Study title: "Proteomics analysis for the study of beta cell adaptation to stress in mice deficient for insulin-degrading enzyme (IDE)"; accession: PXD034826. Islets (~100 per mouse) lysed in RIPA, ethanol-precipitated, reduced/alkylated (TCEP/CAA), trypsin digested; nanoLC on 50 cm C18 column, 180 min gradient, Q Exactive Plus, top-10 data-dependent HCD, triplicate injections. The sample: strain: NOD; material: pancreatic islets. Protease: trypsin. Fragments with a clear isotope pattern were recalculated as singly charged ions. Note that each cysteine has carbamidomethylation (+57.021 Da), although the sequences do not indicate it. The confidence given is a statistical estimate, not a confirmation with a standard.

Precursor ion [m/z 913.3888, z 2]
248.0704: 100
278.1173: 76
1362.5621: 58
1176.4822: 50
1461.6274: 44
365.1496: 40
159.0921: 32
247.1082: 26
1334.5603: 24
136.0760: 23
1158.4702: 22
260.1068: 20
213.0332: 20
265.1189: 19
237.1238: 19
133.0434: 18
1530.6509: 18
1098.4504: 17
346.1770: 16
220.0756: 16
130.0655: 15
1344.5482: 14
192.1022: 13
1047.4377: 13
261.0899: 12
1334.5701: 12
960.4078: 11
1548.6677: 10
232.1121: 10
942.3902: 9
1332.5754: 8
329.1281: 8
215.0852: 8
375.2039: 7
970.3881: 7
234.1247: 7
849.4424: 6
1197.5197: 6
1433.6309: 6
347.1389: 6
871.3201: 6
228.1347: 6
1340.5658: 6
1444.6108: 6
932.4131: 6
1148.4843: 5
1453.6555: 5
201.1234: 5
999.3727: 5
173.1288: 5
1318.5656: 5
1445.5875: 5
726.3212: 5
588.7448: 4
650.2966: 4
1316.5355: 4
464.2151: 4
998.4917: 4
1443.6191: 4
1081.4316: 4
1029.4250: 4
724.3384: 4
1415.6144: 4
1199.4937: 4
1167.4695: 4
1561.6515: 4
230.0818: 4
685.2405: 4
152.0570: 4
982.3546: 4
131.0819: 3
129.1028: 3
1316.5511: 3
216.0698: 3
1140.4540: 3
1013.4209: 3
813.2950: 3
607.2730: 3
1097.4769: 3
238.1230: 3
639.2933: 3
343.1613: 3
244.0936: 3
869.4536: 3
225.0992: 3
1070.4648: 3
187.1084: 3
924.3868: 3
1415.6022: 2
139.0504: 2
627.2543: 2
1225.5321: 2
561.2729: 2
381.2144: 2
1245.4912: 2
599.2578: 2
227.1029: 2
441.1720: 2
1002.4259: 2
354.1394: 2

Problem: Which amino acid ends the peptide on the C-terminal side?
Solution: It is valine (V).

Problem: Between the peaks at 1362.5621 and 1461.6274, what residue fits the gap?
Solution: Taking the difference yields 99.0653, in agreement with valine (V), residue mass 99.0684.

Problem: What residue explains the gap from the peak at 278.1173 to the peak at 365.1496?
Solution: The separation is 87.0323, consistent with serine (S) at residue mass 87.0320.

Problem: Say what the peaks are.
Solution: imm. C(cam) 133.04, imm. Y 136.08, imm. W 159.09, internal-TV-CO 173.13, internal-VS 187.11, internal-TV 201.12, internal-SC-CO 220.08, internal-SH 225.10, internal-VQ 228.13, a2+ 237.12, internal-QD 244.09, b2-H2O+ 247.11, internal-SC 248.07, y2-H2O+ 260.11, b2+ 265.12, y2+ 278.12, internal-VQD 343.16, b3-H2O+ 346.18, y3-H2O+ 347.14, internal-ESH 354.14, y3+ 365.15, internal-ESHS 441.17, y4+ 464.22, b10++ 588.74, b5+ 607.27, y5+ 650.30, a8+ 932.41, b8-H2O+ 942.39, b8+ 960.41, b9-H2O+ 1029.43, b9+ 1047.44, a10+ 1148.48, b10-H2O+ 1158.47, b10+ 1176.48, a11+ 1334.57, b11-H2O+ 1344.55, b11+ 1362.56, a12+ 1433.63, b12-H2O+ 1443.62, b12-NH3+ 1444.61, b12+ 1461.63, b13-H2O+ 1530.65, b13+ 1548.67, y13+ 1561.65

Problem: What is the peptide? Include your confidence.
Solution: YTVQDESHSEWVSCV (high)

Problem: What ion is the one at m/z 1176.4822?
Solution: mz=1176.4822; ion=b10+; description=the first 10 residues (YTVQDESHSE), charge 1+

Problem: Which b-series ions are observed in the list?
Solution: b2, b5, b8, b9, b10, b11, b12 and b13.

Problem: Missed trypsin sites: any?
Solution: No missed cleavages.